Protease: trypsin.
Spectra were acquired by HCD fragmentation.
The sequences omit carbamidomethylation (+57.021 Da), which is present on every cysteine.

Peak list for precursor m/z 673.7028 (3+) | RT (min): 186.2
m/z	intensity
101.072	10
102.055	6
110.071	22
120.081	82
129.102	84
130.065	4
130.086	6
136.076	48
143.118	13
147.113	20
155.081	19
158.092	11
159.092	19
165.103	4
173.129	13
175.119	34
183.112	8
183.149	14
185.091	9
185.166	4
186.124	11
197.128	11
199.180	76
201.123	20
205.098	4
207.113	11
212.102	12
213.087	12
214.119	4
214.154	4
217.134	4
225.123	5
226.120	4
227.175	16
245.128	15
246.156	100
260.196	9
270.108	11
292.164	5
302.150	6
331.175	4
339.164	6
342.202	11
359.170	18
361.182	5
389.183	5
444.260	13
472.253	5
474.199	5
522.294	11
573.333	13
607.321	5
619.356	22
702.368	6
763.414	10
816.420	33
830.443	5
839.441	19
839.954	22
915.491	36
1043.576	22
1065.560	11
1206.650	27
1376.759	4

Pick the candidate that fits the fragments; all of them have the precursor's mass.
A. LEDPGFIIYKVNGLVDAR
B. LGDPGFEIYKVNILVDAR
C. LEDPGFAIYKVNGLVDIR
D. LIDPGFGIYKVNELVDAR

LIDPGFGIYKVNELVDAR (D).

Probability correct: 99%
Peaks accounted for: 246.156 is y_2 | 120.081 is F immonium | 199.180 is a_2 | 136.076 is Y immonium | 915.491 is y_8 | 175.119 is y_1 | 816.420 is y_7 | 1206.650 is y_10 | 1043.576 is y_9 | 155.081 is int(PG) | 839.441 is y_15^2 | 359.170 is int(PGFG) | 227.175 is b_2 | 573.333 is y_5 | 213.087 is int(DP) | 270.108 is int(DPG) | 342.202 is b_3 | 158.092 is y_1-NH3 | 522.294 is y_9^2 | 186.124 is int(VN-CO) | 185.091 is int(DP-CO) | 302.150 is int(PGF) | 702.368 is y_6 | 102.055 is E immonium | 472.253 is int(PGFGI) | 361.182 is y_3 | 830.443 is y_15-H2O^2 | 292.164 is int(YK) | 214.119 is int(VN) | 1376.759 is y_12 | 205.098 is int(GF)